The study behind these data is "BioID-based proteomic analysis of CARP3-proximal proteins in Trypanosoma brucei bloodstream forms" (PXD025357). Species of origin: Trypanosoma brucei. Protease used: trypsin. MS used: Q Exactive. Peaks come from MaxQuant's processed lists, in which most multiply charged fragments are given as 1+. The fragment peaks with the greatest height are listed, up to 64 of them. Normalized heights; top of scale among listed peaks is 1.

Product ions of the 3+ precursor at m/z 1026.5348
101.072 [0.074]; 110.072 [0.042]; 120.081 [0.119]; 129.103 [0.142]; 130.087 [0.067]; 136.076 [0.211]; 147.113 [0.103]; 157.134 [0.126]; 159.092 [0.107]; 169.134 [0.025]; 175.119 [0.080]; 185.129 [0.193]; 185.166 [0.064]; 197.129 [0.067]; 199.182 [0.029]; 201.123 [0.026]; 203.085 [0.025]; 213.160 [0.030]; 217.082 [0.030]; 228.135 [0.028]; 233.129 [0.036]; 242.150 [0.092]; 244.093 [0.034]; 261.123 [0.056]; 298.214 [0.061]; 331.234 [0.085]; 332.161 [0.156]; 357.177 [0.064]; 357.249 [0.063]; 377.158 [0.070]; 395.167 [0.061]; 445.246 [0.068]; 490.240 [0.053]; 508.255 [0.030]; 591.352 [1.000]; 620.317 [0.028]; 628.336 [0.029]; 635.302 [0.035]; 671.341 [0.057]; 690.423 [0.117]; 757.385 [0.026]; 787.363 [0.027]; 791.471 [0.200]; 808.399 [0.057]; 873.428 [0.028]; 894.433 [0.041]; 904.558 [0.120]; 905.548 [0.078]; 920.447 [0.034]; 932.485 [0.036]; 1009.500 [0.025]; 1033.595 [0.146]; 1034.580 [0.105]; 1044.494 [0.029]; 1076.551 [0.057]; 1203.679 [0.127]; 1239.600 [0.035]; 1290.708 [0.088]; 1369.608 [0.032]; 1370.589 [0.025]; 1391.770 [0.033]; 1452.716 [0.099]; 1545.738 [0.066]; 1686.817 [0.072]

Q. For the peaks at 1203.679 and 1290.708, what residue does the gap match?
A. The residue matching the gap of 87.029 is serine (S), residue mass 87.032.

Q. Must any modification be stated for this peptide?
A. Yes; oxidation on M12.

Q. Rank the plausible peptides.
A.
- ALLQDSPLHTTM(+15.99)QYATSGLELTVPYALK (confidence 0.99)

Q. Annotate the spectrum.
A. imm. Q (101.07), imm. H (110.07), y(1)-H2O (129.10), y(1)-NH3 (130.09), imm. Y (136.08), y(1) (147.11), a(2) (157.13), int. VP-CO (169.13), b(2) (185.13), int. VP (197.13), int. TV (201.12), int. PY-CO (233.13), int. LQ (242.15), int. QD (244.09), int. PY (261.12), b(3) (298.21), y(3) (331.23), int. PYA (332.16), int. LQD (357.18), int. PYAL (445.25), y(5) (591.35), b(6) (628.34), y(6) (690.42), y(7) (791.47), b(14)++ (808.40), b(16)++ (894.43), y(8) (904.56), y(9) (1033.60), y(11) (1203.68), y(12) (1290.71), y(13) (1391.77), b(13) (1452.72), b(15) (1686.82)